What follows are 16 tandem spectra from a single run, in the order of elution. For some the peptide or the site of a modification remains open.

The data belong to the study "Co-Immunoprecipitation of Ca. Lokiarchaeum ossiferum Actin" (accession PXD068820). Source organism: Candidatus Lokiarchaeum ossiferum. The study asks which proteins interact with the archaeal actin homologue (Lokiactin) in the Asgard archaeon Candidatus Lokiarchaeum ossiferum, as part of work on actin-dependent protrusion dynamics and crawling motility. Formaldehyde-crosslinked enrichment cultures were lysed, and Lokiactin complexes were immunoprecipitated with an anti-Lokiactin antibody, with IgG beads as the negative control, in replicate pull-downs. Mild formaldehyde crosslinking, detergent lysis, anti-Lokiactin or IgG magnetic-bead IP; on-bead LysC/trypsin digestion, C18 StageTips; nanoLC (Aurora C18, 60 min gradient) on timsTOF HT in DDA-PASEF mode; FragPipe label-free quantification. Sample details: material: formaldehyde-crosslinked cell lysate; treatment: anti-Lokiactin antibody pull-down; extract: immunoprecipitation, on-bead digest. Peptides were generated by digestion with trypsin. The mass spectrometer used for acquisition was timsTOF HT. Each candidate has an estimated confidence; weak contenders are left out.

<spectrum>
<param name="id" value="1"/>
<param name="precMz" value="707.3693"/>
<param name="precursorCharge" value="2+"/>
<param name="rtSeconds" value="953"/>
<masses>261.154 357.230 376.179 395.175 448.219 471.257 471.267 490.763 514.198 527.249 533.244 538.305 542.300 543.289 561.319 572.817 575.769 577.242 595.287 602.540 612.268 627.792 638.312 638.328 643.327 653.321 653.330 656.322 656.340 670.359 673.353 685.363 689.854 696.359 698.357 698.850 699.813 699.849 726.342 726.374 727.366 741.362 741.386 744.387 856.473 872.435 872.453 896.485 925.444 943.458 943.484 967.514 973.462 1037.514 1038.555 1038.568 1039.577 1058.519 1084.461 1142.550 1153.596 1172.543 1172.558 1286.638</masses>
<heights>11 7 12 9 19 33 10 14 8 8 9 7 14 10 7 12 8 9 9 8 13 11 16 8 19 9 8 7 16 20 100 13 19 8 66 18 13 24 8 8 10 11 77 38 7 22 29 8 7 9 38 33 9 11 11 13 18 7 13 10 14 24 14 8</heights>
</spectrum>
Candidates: no confident match

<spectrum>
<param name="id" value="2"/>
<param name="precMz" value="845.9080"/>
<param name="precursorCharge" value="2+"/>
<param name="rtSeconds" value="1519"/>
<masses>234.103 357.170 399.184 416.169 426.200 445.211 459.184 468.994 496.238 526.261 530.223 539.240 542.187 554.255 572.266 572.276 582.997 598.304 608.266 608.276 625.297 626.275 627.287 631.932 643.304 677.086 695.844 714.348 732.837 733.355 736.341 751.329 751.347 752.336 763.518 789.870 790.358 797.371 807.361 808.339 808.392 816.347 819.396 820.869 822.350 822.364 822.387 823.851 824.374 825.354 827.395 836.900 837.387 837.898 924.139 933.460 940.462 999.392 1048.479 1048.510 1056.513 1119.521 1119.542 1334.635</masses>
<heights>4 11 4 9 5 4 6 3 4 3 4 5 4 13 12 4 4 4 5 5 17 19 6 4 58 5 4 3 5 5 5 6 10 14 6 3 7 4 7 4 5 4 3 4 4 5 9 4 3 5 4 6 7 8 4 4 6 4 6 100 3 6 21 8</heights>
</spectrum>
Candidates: unidentified

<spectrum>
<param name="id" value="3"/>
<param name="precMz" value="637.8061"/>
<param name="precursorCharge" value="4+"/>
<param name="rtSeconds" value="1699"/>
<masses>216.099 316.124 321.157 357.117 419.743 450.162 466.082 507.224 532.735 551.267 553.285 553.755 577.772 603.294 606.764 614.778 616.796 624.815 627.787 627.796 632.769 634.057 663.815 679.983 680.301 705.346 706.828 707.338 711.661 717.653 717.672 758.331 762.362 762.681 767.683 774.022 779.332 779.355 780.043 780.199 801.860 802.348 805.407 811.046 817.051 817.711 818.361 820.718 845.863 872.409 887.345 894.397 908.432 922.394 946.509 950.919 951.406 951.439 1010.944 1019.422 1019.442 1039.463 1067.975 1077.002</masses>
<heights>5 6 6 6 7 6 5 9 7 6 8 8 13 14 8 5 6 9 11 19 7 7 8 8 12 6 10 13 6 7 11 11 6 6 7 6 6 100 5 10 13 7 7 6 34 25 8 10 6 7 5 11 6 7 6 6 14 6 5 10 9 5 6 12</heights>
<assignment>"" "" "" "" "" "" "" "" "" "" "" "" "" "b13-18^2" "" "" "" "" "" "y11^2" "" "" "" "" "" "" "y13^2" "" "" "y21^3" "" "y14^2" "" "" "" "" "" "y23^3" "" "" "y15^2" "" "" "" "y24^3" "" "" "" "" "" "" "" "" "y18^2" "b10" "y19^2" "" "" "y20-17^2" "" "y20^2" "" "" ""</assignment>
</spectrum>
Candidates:
  VLGQLHGGPSSCSATGTNRSDQYGR: good

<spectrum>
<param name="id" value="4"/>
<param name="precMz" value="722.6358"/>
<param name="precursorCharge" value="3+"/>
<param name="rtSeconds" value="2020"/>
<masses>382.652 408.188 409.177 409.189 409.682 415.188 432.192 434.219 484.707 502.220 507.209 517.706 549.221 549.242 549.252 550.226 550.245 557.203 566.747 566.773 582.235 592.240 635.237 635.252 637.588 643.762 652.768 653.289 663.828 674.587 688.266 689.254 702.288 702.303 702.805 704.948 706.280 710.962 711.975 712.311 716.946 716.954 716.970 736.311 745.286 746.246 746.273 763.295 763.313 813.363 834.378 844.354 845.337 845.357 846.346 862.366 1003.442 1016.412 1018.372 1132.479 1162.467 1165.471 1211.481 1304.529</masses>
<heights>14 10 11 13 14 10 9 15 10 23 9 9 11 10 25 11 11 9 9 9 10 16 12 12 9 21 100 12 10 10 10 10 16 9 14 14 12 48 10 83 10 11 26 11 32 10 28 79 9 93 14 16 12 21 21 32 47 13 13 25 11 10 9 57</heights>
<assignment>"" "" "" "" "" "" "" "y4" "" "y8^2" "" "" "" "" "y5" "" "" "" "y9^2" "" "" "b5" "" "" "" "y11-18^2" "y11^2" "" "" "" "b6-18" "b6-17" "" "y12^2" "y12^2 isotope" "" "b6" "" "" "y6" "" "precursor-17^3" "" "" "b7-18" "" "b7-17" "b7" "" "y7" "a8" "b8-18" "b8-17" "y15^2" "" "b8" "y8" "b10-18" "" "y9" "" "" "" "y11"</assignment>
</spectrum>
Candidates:
  QYANDNGVDGEW(kyn)TYDDATK: good

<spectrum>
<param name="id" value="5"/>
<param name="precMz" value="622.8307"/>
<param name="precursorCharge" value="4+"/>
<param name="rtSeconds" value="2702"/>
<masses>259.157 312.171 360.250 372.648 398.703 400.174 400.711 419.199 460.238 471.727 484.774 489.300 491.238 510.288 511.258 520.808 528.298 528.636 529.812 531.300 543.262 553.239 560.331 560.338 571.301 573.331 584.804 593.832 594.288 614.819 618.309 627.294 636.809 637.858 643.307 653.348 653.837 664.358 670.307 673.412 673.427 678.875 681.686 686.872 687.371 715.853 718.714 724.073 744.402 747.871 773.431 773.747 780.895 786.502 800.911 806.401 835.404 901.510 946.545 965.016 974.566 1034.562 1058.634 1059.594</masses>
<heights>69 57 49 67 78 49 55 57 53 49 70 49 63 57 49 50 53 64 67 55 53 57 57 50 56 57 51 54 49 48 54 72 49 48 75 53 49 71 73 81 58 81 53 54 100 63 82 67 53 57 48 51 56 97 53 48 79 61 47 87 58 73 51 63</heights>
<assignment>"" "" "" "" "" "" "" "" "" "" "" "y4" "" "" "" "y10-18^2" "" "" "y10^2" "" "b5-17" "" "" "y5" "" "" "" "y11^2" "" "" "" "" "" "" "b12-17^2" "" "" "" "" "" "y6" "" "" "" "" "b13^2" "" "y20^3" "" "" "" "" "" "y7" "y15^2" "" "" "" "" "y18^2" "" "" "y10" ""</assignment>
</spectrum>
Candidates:
  NGFIQSLKDDPSQSANLLAEAK(me)K: speculative
  NGFIQSLKDDPSQSANLLAE(me)AKK: speculative
Positional isomers that this scan does not fully resolve.

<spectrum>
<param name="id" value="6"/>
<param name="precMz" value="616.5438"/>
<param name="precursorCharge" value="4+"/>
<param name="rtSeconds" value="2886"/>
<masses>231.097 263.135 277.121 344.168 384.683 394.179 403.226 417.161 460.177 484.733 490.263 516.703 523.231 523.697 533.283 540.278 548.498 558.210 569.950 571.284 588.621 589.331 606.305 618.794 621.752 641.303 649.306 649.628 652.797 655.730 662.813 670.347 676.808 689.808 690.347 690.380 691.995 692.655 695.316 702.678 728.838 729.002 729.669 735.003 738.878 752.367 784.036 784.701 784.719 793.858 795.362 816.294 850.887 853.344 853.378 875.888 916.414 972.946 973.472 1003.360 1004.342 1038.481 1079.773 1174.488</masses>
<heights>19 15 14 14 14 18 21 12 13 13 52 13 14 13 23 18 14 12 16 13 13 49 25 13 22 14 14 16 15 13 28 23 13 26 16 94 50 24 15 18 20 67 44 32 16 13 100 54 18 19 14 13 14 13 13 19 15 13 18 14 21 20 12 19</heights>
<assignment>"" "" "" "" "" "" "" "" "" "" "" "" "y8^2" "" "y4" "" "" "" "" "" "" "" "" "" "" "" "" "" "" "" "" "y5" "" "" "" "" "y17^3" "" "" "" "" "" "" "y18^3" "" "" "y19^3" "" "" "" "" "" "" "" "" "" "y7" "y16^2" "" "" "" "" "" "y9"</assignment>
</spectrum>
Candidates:
  LFEEEADKITIEEMDHW(ox)GVR: speculative

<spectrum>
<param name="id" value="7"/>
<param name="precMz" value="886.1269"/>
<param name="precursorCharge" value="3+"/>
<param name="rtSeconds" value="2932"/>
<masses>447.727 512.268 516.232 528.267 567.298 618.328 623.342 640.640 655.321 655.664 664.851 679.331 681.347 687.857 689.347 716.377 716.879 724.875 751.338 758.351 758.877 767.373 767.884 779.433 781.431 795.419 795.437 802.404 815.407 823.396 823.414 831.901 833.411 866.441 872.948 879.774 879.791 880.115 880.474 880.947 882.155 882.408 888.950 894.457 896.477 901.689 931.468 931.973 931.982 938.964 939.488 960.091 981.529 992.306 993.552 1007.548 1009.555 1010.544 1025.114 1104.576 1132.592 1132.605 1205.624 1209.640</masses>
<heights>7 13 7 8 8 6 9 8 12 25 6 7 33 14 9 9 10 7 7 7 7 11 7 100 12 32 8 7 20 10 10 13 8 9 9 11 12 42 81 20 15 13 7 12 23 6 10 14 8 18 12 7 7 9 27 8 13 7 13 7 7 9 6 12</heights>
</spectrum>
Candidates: no reliable match

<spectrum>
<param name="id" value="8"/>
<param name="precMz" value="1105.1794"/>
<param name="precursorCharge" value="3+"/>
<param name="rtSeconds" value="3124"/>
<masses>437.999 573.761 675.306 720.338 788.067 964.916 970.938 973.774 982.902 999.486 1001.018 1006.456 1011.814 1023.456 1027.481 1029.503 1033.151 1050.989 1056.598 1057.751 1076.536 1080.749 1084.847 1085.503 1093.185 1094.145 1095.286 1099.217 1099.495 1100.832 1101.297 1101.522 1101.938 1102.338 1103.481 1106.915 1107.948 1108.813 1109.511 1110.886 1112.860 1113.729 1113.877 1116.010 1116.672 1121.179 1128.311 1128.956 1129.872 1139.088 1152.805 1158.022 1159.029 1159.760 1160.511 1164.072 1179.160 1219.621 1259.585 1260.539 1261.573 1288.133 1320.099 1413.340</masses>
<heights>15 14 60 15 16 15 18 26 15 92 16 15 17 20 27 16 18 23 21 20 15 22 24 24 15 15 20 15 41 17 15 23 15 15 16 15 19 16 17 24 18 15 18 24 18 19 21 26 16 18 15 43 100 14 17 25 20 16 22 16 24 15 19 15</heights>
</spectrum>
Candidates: unknown

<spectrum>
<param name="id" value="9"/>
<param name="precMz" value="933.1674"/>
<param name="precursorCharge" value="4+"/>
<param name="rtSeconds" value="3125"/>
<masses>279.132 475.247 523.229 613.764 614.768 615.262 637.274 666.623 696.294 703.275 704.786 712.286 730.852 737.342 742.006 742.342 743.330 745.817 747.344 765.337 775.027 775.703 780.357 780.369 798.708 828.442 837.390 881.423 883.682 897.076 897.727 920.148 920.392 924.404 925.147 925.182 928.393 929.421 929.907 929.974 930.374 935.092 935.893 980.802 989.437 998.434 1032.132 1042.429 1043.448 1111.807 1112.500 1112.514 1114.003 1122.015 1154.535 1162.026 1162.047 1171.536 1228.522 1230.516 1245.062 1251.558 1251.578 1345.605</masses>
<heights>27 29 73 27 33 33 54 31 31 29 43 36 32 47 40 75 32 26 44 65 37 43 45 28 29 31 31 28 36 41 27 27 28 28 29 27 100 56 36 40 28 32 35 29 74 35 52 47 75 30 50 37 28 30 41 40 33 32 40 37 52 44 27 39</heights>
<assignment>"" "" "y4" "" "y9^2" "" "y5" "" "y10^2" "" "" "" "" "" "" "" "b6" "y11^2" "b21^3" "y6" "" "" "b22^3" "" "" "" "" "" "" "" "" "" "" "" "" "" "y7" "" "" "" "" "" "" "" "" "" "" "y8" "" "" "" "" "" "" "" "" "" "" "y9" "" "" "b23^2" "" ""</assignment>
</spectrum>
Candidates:
  M(ox)YFLTAHHC(cam)GM(ox)GTASTAASIVVYWNYQNSTC(cam)R: speculative
  MYFLTAH(ox)HC(cam)GM(ox)GTASTAASIVVYWNYQNSTC(cam)R: speculative
  MYFLTAHH(ox)C(cam)GM(ox)GTASTAASIVVYWNYQNSTC(cam)R: speculative
Positional isomers that this scan does not fully resolve.

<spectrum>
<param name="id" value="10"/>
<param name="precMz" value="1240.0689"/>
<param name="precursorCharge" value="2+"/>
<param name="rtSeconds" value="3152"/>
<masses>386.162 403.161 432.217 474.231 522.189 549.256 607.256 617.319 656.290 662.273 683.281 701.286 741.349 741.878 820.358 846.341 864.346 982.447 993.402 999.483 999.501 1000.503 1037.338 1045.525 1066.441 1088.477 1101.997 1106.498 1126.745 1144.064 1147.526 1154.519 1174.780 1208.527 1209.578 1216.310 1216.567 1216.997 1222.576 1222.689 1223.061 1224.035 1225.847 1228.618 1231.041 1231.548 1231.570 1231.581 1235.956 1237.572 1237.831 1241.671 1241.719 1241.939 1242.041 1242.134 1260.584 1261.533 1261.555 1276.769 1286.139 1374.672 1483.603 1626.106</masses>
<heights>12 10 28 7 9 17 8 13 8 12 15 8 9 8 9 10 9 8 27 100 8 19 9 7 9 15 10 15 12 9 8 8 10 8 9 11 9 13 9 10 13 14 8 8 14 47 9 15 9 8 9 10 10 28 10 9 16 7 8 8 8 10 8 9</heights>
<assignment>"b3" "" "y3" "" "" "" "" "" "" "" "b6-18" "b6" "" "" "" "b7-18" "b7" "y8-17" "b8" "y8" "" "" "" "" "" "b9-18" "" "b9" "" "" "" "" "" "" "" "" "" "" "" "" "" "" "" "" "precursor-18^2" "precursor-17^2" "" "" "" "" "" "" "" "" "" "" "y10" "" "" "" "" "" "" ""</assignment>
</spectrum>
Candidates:
  EQQN(-nh3)AFYEILNM(ox)PNLNEEQR: speculative

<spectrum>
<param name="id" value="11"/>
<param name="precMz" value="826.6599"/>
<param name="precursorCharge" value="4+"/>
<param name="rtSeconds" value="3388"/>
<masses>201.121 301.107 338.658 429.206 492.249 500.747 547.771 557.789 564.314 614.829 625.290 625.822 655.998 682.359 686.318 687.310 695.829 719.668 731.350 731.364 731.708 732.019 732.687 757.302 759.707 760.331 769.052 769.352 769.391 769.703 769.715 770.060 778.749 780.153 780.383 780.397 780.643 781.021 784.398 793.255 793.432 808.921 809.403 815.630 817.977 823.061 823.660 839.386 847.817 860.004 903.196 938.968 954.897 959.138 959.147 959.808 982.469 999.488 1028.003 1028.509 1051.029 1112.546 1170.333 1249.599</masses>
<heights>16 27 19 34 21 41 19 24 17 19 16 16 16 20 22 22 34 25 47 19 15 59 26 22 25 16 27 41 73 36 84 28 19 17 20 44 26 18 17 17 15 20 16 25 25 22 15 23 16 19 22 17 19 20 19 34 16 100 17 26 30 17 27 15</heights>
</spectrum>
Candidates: unidentified

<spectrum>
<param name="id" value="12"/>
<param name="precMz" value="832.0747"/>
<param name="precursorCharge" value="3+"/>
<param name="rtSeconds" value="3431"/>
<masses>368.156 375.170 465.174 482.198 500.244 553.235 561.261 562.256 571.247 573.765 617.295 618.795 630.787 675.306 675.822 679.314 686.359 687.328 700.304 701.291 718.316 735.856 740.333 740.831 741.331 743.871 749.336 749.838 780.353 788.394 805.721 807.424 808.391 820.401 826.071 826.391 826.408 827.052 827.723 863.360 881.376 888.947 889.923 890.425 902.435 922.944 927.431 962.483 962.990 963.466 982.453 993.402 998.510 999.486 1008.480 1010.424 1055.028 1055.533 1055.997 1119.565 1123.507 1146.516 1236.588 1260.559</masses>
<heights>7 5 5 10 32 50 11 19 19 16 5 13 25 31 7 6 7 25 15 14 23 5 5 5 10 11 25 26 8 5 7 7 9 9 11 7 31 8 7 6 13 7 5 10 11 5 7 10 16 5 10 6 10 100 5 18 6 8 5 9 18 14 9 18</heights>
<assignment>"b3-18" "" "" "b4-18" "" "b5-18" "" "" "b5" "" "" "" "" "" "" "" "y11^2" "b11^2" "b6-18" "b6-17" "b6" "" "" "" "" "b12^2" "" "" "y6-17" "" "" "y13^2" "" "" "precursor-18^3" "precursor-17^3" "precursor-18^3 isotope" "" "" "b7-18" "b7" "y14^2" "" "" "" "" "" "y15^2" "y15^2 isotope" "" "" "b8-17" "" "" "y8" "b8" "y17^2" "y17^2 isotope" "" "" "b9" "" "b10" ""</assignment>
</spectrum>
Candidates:
  EQQNAFYEILHLPNLTEEQR plus a sodium ion in place of a proton (+21.982 Da), site not determined: tentative

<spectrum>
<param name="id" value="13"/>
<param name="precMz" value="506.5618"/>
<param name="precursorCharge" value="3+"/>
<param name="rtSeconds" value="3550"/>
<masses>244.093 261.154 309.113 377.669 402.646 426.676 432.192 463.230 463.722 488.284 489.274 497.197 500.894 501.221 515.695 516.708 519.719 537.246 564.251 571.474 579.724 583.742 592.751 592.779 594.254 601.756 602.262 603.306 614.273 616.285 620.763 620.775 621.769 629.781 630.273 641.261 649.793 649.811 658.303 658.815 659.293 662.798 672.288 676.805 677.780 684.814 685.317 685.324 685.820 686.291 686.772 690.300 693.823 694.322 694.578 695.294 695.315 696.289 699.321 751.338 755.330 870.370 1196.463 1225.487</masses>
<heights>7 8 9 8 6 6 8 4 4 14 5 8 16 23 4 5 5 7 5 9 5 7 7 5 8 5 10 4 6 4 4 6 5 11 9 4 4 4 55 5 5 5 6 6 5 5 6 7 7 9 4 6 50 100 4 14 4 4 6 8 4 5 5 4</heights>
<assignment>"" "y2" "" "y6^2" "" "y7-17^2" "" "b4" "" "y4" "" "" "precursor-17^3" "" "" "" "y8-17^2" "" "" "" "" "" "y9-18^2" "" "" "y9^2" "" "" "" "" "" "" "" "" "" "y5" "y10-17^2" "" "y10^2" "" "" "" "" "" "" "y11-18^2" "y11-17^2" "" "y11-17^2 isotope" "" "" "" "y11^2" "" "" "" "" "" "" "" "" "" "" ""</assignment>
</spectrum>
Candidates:
  MALFWDLDQVNK with a calcium ion in place of two protons (+37.947 Da); the site is not settled: good

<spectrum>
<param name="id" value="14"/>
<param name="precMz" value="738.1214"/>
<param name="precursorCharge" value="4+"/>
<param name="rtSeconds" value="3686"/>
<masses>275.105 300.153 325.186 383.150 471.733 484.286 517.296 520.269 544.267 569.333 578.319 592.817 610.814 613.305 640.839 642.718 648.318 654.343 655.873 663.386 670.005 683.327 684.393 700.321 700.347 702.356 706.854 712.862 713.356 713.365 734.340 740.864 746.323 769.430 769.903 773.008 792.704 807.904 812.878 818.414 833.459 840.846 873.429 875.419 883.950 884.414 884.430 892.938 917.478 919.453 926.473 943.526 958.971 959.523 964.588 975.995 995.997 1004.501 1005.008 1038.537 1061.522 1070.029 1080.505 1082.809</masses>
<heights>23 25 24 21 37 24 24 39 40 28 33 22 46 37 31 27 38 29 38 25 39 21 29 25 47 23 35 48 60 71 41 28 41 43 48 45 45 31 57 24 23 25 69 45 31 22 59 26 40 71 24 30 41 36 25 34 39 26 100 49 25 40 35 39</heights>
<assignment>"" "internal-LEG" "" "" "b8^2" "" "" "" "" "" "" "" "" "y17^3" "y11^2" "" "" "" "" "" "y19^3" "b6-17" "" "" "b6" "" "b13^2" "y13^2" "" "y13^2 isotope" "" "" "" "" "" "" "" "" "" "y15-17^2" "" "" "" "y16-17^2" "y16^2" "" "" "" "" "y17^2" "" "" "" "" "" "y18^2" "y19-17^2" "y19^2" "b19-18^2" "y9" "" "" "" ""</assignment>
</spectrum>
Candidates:
  EKLEAELEGLANDLSGEIN(deam)GNLQHNIK: tentative
  EKLEAELEGLANDLSGEINGNLQHN(deam)IK: speculative
  EKLEAELEGLANDLSGEINGN(deam)LQHNIK: speculative
  EKLEAELEGLANDLSGEINGNLQ(deam)HNIK: speculative
Positional isomers that this scan does not fully resolve.

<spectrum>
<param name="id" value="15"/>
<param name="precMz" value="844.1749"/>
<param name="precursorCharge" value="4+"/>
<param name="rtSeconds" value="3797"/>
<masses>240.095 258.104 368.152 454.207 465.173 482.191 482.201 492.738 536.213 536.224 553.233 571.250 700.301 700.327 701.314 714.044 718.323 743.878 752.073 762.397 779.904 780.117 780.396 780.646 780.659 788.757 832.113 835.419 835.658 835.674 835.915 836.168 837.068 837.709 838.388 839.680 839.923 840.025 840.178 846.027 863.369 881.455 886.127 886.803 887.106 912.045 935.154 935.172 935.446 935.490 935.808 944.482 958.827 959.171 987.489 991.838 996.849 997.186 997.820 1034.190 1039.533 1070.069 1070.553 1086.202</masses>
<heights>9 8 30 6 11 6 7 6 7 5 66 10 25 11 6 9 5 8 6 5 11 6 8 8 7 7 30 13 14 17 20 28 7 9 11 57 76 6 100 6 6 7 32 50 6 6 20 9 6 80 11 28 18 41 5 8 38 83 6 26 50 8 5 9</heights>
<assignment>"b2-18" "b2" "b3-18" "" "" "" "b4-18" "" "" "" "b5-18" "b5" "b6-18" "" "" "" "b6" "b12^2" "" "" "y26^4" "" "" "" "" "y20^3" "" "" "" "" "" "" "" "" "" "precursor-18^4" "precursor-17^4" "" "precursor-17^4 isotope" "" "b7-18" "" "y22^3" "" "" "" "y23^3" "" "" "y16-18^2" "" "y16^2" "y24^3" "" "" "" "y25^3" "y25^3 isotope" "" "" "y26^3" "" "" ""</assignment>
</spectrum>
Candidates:
  EQQNAFYEILHLPNLNEEQRN(deam)GFIQSLK: tentative
  EQQNAFYEILHLPN(deam)LNEEQRNGFIQSLK: speculative
  EQQNAFYEILHLPNLN(deam)EEQRNGFIQSLK: speculative
  EQQNAFYEILHLPNLNEEQRNGFIQ(deam)SLK: speculative
Positional isomers that this scan does not fully resolve.

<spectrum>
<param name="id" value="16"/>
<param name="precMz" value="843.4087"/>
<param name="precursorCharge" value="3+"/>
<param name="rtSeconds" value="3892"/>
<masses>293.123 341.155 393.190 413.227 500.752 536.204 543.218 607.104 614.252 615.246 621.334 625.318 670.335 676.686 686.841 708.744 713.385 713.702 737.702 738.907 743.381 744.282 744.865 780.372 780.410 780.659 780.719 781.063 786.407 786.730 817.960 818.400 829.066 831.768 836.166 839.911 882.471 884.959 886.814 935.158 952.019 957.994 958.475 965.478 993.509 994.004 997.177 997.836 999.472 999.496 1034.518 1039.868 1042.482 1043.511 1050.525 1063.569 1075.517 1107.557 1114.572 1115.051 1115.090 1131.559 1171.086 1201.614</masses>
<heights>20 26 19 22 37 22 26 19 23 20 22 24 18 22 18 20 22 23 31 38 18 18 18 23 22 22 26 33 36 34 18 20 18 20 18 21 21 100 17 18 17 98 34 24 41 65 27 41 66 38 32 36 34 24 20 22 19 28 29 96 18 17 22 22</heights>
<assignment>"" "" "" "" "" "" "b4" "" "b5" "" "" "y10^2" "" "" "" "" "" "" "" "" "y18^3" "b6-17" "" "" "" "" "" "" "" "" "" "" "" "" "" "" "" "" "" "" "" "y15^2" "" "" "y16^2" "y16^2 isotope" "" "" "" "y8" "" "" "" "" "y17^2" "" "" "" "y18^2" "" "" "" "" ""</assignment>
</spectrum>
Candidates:
  (carb)-EQQNAFYEILHLPNLNEEQR: tentative